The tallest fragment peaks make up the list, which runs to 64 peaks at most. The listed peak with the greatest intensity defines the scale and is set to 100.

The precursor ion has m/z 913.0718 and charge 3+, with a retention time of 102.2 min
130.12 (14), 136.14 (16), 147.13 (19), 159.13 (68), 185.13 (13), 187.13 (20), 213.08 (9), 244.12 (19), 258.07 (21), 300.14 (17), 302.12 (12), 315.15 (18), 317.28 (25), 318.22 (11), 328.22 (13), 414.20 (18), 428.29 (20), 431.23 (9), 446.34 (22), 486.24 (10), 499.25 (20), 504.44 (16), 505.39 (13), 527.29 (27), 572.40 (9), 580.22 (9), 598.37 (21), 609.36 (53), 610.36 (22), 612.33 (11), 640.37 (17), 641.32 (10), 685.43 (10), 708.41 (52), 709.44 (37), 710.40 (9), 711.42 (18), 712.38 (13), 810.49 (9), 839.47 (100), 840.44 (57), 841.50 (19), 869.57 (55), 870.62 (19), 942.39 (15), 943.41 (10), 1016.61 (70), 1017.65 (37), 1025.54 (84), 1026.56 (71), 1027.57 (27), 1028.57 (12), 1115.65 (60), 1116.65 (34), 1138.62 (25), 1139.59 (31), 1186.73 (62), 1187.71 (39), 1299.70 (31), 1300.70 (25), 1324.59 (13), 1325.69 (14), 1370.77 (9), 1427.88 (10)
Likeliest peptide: SSTMDYQELNEDGELWMVYEGLK
Confidence in the match: 0.99
Mods: none | Calculated monoisotopic mass: 2736.1935 Da | Mass error: +0.0 ppm | Cleavages seen: 11 of 22 | Source protein: Unconventional myosin-Va (Myo5a, D3Z4J3) | Protein positions: 1321-1343 | Order not shown by the fragments: S2-E8, L9-D12, G13-E14, G21-L22
Labelled peaks:
y1-NH3	130.12
imm. Y	136.14
y1	147.13
imm. W	159.13
b3-H2O	258.07
y3-NH3	300.14
y3	317.28
y4-H2O	428.29
y4	446.34
y5	609.36
y5 isotope	610.36
y6	708.41
y12-H2O++	711.42
y7	839.47
y7 isotope	840.44
b8	942.39
b8 isotope	943.41
y8	1025.54
y9	1138.62
y11	1324.59
y22++	1325.69

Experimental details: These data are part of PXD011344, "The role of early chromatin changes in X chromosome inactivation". The sample originates from Mus musculus. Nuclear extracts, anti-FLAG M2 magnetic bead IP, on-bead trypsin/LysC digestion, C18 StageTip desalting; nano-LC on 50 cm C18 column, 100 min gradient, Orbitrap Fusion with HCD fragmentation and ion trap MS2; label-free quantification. Sample details: strain: TX1072 female embryonic stem cell line or derived clone; material: embryonic stem cell nuclear extract; extract: anti-FLAG immunoprecipitation, on-bead digest. Digestion: trypsin. Peptides were fragmented with HCD and the spectra were recorded on Orbitrap Fusion. The fragment scans are low resolution (about ±0.5 m/z).